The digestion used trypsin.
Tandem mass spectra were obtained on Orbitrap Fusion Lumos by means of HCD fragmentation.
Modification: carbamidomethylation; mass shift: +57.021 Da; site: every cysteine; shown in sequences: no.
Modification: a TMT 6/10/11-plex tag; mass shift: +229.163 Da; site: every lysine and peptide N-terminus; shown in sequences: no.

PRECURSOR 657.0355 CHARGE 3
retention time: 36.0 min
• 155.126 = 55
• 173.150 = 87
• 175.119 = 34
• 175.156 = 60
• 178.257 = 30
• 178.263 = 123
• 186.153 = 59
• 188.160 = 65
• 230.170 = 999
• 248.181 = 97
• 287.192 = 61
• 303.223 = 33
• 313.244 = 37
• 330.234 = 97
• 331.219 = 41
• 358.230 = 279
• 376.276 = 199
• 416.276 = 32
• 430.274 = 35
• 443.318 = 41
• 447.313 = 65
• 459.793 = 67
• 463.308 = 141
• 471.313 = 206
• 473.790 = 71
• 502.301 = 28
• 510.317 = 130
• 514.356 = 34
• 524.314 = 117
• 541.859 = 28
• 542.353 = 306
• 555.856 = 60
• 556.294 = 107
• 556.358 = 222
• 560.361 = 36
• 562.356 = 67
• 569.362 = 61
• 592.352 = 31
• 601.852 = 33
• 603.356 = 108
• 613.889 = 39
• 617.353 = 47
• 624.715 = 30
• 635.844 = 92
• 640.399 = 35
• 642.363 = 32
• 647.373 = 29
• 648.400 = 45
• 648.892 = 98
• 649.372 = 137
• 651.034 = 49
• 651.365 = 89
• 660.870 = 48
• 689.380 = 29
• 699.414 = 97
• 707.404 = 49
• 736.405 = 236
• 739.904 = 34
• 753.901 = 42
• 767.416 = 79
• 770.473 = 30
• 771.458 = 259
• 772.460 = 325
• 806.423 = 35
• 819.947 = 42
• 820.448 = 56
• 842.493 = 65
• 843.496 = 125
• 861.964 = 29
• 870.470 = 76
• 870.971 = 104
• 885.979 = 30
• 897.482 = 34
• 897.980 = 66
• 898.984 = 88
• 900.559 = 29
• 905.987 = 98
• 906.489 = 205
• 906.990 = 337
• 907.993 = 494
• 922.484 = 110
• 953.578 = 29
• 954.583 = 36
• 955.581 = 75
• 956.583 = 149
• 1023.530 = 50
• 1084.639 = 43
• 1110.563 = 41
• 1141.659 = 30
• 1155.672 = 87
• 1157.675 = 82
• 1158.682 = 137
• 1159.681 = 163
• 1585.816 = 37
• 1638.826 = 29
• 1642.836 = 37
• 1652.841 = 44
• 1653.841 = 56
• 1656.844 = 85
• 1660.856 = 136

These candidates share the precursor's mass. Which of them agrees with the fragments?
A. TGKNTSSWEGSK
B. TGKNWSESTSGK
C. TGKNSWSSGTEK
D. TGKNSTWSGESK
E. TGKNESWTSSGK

Best fit: D

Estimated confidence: confident
Ion assignments: cleaved tag = 230.170 | y(5) = 736.405 | y(1) = 376.276 | y(2) = 463.308 | y(4) = 649.372 | b(6)++ = 524.314 | y(6) = 922.484 | parent-NH3+++ = 651.365 | b(5)++ = 473.790 | y(11)++ iso1 = 820.448 | y(7) = 1023.530 | parent-H2O+++ = 651.034 | b(8)++ = 660.870 | b(7)++ = 617.353 | y(11)++ = 819.947 | b(10)++ = 753.901 | b(1) = 331.219 | y(8) = 1110.563 | b(4)++ = 430.274 | a(1) = 303.223 | y(3) = 592.352 | b(9)++ = 689.380